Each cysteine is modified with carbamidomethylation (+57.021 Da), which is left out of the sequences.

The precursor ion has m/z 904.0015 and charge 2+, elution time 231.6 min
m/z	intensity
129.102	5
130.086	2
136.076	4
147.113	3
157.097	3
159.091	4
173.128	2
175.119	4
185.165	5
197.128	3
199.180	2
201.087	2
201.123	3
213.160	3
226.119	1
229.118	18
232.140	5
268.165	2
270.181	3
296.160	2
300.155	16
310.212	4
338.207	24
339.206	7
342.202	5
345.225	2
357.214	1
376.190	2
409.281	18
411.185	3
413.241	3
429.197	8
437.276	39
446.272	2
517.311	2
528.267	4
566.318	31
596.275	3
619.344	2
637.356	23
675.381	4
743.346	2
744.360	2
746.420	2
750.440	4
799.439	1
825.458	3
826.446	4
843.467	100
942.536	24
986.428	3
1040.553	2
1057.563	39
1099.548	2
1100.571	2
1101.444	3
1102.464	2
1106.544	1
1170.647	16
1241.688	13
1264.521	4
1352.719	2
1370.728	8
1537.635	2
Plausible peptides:
1) (pyro)-QLLVEAIDVPAGTATLGR [0.99]
Modified residues: cyclisation to pyroglutamate on the N-terminus | Theoretical neutral mass: 1805.9887 Da | Explained intensity: 85% | Bond coverage: 14 of 17 | From protein: Integrin beta-4 (ITGB4, P16144) | Position in protein: 959-976 | Observed mass: 1805.988 Da
Annotated peaks: 175.119 [y1], 185.165 [int. LV-CO], 197.128 [a2], 201.087 [int. EA], 201.123 [int. VE-CO], 213.160 [int. LV], 226.119 [int. PAG], 229.118 [int. VE], 232.140 [y2], 268.165 [int. VPA], 300.155 [int. VEA], 310.212 [a3], 338.207 [b3], 342.202 [int. LVE], 345.225 [y3], 409.281 [a4], 413.241 [int. LVEA], 429.197 [int. EAID], 437.276 [b4], 446.272 [y4], 517.311 [y5], 566.318 [b5], 619.344 [b6-H2O], 637.356 [b6], 675.381 [y7], 746.420 [y8], 750.440 [b7], 825.458 [y9-H2O], 826.446 [y9-NH3], 843.467 [y9], 942.536 [y10], 1057.563 [y11], 1170.647 [y12], 1241.688 [y13], 1352.719 [y14-H2O], 1370.728 [y14]

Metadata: This sample is of Homo sapiens origin. Sample conditions: material: cell line; strain: OVKATE. Protease used: trypsin. The data were collected using HCD fragmentation.